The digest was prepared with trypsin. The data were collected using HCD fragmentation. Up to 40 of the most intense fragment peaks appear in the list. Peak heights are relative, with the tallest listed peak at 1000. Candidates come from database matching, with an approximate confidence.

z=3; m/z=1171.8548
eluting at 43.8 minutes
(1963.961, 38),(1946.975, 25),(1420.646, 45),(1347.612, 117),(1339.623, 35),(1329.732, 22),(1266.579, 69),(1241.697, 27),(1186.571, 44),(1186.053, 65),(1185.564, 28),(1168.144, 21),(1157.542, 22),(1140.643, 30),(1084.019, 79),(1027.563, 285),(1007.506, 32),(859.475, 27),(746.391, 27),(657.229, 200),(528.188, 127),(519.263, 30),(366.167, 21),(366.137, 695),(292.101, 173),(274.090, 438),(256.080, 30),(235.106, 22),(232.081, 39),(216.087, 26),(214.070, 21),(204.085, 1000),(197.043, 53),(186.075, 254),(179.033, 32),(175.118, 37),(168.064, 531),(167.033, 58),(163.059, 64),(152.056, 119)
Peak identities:
mz,ion
168.064,ox HexNAc-2H2O
175.118,y1
186.075,ox HexNAc-H2O
204.085,ox HexNAc
235.106,a2
366.137,ox HexHexNAc
519.263,y4
528.188,ox Hex2HexNAc
746.391,y6
859.475,y7
1027.563,y9
1084.019,Y1^2
1140.643,y10
1185.564,Y2^2
1241.697,y11
1266.579,Y3^2
1347.612,Y4^2
1963.961,Y0
Interpretation: DFVNC[+57.0215]STLPALNLASWR plus an N-glycan near 1550 Da; its composition is open (90%)
Neutral mass: 3512.543 Da